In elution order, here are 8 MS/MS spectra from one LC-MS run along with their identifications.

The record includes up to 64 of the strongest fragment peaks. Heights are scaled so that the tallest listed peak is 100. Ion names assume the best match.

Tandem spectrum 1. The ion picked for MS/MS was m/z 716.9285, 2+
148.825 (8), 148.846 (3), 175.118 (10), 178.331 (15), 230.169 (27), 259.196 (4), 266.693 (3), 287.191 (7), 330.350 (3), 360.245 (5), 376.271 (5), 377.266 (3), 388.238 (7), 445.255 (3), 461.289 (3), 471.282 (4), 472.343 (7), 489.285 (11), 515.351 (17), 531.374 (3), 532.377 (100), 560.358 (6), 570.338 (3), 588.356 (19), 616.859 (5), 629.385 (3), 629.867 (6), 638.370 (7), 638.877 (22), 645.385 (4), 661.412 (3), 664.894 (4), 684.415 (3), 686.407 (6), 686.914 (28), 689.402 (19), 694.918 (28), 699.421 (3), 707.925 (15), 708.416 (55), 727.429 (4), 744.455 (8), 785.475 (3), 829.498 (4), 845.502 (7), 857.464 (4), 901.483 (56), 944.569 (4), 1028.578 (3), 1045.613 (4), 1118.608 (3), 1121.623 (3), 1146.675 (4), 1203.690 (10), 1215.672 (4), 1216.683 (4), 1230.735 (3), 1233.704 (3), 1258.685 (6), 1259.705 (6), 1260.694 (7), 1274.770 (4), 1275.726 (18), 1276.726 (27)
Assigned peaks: 175.118 is y1 +R, 532.377 is y2 +K[+229.1629], 744.455 is y4 +PD, 845.502 is y5 +T, 944.569 is y6 +V, 1045.613 is y7 +T, 1146.675 is y8 +T, 287.191 is b1 +[+229.1629]-G, 388.238 is b2 +T, 489.285 is b3 +T, 588.356 is b4 +V, 689.402 is b5 +T, 901.483 is b7 +PD, 629.867 is b8 2+ +K[+229.1629], 515.351 is y2-NH3, 629.385 is y3-H2O, 727.429 is y4-NH3, 1028.578 is y7-NH3, 471.282 is b3-H2O, 570.338 is b4-H2O, 259.196 is a1, 360.245 is a2, 461.289 is a3, 560.358 is a4, 707.925 is parent-H2O 2+, 708.416 is parent-NH3 2+, 230.169 is intact tag
Proposed peptides:
- [+229.1629]-GTTVTPDK[+229.1629]R: 99%

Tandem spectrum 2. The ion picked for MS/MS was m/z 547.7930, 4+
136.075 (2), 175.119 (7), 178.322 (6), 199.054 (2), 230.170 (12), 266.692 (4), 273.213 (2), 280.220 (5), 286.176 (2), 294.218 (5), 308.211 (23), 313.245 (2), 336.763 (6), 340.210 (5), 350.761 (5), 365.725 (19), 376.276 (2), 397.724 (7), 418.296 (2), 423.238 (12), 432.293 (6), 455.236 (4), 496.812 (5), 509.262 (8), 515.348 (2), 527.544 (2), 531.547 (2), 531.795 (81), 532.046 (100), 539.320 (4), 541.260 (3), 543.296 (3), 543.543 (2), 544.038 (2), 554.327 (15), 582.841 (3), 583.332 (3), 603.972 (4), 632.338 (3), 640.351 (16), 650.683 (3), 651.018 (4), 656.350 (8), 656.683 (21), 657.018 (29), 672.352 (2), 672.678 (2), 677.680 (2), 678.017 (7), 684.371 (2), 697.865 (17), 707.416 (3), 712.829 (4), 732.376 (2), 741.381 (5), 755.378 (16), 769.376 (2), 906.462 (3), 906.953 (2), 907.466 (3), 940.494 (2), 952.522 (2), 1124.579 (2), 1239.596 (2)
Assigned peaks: 175.119 is y1 +R, 266.692 is y2 2+ +K[+229.1629], 340.210 is y3 2+ +M[+15.9949], 397.724 is y4 2+ +D, 455.236 is y5 2+ +D, 541.260 is y7 2+ +GD, 294.218 is b1 2+ +[+229.1629]-K[+229.1629], 350.761 is b2 2+ +I, 432.293 is b3 2+ +Y, 496.812 is b4 2+ +E, 554.327 is b5 2+ +D, 582.841 is b6 2+ +G, 640.351 is b7 2+ +D, 697.865 is b8 2+ +D, 755.378 is b9 2+ +D, 515.348 is y2-NH3, 308.211 is y3-CH4SO 2+, 365.725 is y4-CH4SO 2+, 423.238 is y5-CH4SO 2+, 509.262 is y7-CH4SO 2+, 531.795 is parent-CH4SO 4+, 543.296 is parent-H2O 4+, 136.075 is immonium Y, 230.170 is intact tag, 532.046 is parent-CH4SO 4+ isotope, 543.543 is parent-H2O 4+ isotope
Proposed peptides:
- [+229.1629]-K[+229.1629]IYEDGDDDM[+15.9949]K[+229.1629]R: 99%

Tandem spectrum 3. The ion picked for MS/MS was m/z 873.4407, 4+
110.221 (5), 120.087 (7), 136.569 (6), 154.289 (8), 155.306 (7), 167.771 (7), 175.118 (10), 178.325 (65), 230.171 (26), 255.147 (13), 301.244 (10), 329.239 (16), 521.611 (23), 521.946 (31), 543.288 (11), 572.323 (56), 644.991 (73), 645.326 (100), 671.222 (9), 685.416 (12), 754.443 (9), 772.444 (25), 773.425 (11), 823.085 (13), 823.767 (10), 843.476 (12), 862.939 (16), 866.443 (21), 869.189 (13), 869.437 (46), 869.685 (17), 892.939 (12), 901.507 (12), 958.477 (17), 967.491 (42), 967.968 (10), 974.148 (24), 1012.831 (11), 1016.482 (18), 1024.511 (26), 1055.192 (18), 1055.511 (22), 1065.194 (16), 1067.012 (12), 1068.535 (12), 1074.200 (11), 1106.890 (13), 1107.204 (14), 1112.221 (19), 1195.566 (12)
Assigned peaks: 175.118 is y1 +R, 543.288 is y5, 967.491 is y10, 1024.511 is y11 +G, 521.611 is y15 3+, 644.991 is y19 3+, 329.239 is b1 +[+229.1629]-V, 572.323 is b3 +QD, 685.416 is b4 +L, 772.444 is b5 +S, 843.476 is b6 +A, 823.085 is b22 3+, 255.147 is y2-NH3, 958.477 is y19-NH3 2+, 1068.535 is b9-NH3, 301.244 is a1, 869.189 is parent-NH3 4+, 230.171 is intact tag, 521.946 is y15 3+ isotope, 645.326 is y19 3+ isotope, 869.437 is parent-NH3 4+ isotope, 869.685 is parent-NH3 4+ 2nd isotope
Proposed peptides:
- [+229.1629]-VQDLSAGGQGSLTDSGPERRPEGPGAQAPSSPR: 90%

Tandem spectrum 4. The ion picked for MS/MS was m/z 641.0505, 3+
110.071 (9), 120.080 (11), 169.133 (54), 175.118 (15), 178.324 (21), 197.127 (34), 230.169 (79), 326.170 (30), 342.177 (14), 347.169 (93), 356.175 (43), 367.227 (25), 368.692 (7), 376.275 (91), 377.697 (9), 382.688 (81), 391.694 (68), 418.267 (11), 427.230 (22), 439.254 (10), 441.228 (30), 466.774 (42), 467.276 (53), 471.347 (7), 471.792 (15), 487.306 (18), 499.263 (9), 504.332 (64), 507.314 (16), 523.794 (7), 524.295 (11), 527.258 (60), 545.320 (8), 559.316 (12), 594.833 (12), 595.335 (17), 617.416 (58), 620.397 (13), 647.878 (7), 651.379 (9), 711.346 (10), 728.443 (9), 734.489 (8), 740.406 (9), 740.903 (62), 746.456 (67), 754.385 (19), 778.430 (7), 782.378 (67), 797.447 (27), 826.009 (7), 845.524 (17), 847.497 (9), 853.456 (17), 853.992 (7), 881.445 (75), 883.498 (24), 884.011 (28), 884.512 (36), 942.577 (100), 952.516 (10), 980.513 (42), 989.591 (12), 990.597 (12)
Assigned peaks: 376.275 is y1 +K[+229.1629], 507.314 is y2 +M, 620.397 is y3 +I, 989.591 is y7, 466.774 is b4 2+, 523.794 is b5 2+ +N, 559.316 is b6 2+ +A, 594.833 is b7 2+ +A, 651.379 is b8 2+ +I, 230.169 is intact tag, 595.335 is b7 2+ isotope, 990.597 is y7 isotope
Proposed peptides:
- [+229.1629]-K[+229.1629]ETDNAAIIMK[+229.1629]: 90%

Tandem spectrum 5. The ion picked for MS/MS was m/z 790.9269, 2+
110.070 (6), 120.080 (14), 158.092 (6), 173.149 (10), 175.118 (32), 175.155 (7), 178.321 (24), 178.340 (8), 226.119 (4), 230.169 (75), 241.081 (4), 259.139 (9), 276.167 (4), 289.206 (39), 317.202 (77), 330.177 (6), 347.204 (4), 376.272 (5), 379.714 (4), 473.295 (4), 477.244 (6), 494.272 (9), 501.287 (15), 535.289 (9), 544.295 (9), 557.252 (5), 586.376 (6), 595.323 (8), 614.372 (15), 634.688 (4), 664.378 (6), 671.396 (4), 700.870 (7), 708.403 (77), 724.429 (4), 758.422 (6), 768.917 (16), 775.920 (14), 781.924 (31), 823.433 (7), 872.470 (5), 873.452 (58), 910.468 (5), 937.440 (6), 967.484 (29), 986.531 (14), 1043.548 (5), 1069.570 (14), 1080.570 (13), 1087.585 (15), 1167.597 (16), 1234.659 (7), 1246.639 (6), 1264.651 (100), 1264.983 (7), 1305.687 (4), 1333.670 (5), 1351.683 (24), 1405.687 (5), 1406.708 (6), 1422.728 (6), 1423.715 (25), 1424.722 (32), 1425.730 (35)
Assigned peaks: 175.118 is y1 +R, 276.167 is y2 +T, 347.204 is y3 +A, 494.272 is y4 +F, 595.323 is y5 +T, 708.403 is y6 +L, 823.433 is y7 +D, 910.468 is y8 +S, 967.484 is y9 +G, 1080.570 is y10 +L, 1167.597 is y11 +S, 1264.651 is y12 +P, 317.202 is b1 +[+229.1629]-S, 501.287 is b3 +PS, 614.372 is b4 +L, 671.396 is b5 +G, 758.422 is b6 +S, 873.452 is b7 +D, 986.531 is b8 +L, 1087.585 is b9 +T, 1234.659 is b10 +F, 1305.687 is b11 +A, 158.092 is y1-NH3, 259.139 is y2-NH3, 330.177 is y3-NH3, 477.244 is y4-NH3, 1246.639 is y12-H2O, 1069.570 is b9-H2O, 289.206 is a1, 473.295 is a3, 586.376 is a4, 781.924 is parent-H2O 2+, 120.080 is immonium F, 230.169 is intact tag
Proposed peptides:
- [+229.1629]-SPSLGSDLTFATR: 99%

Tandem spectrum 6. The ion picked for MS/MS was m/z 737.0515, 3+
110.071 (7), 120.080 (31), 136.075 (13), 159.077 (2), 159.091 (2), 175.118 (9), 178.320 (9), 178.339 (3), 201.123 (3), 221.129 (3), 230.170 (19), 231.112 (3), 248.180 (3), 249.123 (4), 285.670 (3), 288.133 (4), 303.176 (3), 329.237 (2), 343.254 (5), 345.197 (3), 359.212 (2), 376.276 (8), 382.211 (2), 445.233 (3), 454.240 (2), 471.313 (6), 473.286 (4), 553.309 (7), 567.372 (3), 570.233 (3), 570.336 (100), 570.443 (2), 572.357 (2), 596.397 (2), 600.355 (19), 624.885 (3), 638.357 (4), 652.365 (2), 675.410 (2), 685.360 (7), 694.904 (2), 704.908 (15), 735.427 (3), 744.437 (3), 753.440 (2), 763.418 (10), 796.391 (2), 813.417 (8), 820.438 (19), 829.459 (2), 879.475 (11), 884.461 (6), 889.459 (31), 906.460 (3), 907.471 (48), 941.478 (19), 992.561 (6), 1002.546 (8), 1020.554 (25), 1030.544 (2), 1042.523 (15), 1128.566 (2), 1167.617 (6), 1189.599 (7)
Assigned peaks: 175.118 is y1 +R, 303.176 is y2 +Q, 473.286 is y4 +GL, 570.336 is y5 +P, 285.670 is y5 2+, 685.360 is y6 +D, 813.417 is y7 +Q, 884.461 is y8 +A, 941.478 is y9 +G, 1042.523 is y10 +T, 1189.599 is y11 +F, 343.254 is b1 +[+229.1629]-L, 471.313 is b2 +Q, 600.355 is b3 +E, 763.418 is b4 +Y, 820.438 is b5 +G, 907.471 is b6 +S, 1020.554 is b7 +I, 1167.617 is b8 +F, 553.309 is y5-NH3, 796.391 is y7-NH3, 889.459 is b6-H2O, 1002.546 is b7-H2O, 572.357 is a3, 735.427 is a4, 879.475 is a6, 992.561 is a7, 159.077 is TG internal, 201.123 is SI internal, 221.129 is FT-CO internal, 231.112 is FT-H2O internal, 249.123 is FT internal, 120.080 is immonium F, 136.075 is immonium Y, 230.170 is intact tag
Proposed peptides:
- [+229.1629]-LQEYGSIFTGAQDPGLQR: 99%

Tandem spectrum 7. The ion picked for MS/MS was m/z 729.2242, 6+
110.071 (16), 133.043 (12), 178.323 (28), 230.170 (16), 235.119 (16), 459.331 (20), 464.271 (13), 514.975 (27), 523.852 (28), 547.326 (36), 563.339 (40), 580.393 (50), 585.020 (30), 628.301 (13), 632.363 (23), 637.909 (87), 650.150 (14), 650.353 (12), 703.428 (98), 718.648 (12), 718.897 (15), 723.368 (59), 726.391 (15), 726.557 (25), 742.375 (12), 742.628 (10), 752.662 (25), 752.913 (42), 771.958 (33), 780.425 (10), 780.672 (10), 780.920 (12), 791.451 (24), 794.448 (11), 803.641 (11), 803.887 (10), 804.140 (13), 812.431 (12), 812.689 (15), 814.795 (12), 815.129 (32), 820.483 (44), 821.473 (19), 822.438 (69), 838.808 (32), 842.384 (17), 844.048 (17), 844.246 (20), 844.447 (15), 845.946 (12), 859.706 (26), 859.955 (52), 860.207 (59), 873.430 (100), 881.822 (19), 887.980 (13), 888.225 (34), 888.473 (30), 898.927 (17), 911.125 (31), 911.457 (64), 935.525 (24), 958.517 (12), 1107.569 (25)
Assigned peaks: 459.331 is y4 2+, 523.852 is y5 2+ +E, 580.393 is y6 2+ +I, 637.909 is y7 2+ +D, 703.428 is y8 2+ +M, 771.958 is y9 2+ +H, 514.975 is y9 3+, 820.483 is y10 2+ +P, 547.326 is y10 3+, 585.020 is y11 3+ +I, 464.271 is b2 +[+229.1629]-FS, 563.339 is b3 +V, 723.368 is b4 +C[+57.0215], 822.438 is b5 +V, 935.525 is b6 +L, 1107.569 is b8 +GD, 873.430 is b19 3+, 911.125 is b20 3+ +I, 794.448 is a5, 726.391 is parent-NH3 6+, 235.119 is PH internal, 110.071 is immonium H, 133.043 is immonium C(cam), 230.170 is intact tag, 726.557 is parent-NH3 6+ isotope, 911.457 is b20 3+ isotope
Proposed peptides:
- [+229.1629]-FSVC[+57.0215]VLGDQQHC[+57.0215]DEAK[+229.1629]AVDIPHMDIEALK[+229.1629]K[+229.1629]: 90%

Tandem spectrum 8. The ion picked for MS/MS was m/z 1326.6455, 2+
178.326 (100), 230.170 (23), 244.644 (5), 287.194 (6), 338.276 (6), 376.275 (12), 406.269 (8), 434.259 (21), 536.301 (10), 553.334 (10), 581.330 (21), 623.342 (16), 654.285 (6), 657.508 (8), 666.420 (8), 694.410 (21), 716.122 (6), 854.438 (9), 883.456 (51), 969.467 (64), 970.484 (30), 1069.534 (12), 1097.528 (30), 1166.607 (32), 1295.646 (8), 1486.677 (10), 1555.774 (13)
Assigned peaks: 376.275 is y1 +K[+229.1629], 536.301 is y2 +C[+57.0215], 623.342 is y3 +S, 883.456 is y5 +PY, 970.484 is y6 +S, 1069.534 is y7 +V, 1166.607 is y8 +P, 1295.646 is y9 +E, 1555.774 is y11 +PY, 287.194 is b1 +[+229.1629]-G, 434.259 is b2 +F, 581.330 is b3 +F, 694.410 is b4 +I, 854.438 is b5 +C[+57.0215], 969.467 is b6 +D, 1097.528 is b7 +Q, 1486.677 is b10 +PYE, 406.269 is a2, 553.334 is a3, 666.420 is a4, 230.170 is intact tag
Proposed peptides:
- [+229.1629]-GFFIC[+57.0215]DQPYEPVSPYSC[+57.0215]K[+229.1629]: 99%

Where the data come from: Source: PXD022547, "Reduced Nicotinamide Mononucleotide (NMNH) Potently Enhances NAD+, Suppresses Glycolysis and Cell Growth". Source species: Homo sapiens. Experimental condition: material: cultured cells. Proteolysis was carried out with trypsin. Spectra were recorded on Orbitrap Fusion Lumos using HCD fragmentation.